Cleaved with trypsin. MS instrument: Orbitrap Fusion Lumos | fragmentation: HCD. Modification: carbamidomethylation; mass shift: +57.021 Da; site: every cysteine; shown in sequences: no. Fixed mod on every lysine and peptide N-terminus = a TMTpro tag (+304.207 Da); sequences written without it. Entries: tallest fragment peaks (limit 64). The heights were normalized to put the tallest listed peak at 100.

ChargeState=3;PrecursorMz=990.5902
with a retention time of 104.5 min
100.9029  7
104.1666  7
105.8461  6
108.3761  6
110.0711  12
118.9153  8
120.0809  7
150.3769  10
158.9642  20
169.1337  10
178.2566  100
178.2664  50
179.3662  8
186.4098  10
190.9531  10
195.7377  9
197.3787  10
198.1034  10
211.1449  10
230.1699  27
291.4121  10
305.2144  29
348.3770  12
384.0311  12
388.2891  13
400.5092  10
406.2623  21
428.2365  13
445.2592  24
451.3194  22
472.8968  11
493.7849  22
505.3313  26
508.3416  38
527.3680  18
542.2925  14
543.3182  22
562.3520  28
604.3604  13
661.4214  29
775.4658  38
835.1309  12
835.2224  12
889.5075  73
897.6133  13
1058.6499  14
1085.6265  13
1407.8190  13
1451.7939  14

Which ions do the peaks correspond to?
451.3194 -> y1 +K | 508.3416 -> y2 +G | 527.3680 -> y4++ +KL | 406.2623 -> b1 +T | 505.3313 -> b2 +V | 562.3520 -> b3 +G | 661.4214 -> b4 +V | 775.4658 -> b5 +N | 889.5075 -> b6 +N | 1085.6265 -> b8 +PV | 120.0809 -> immonium F | 305.2144 -> intact tag

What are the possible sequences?
TVGVNNPVFLLDEVDKLGK
Estimated probability: 99%
Alternatives: none close

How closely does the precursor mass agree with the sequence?
The m/z calculates to 990.5879, so the error is +2.3 ppm.

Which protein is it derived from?
Lon protease homolog 2, peroxisomal (Lonp2, Q9DBN5), residues 431 to 449.

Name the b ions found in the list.
b1, b2, b3, b4, b5, b6 and b8.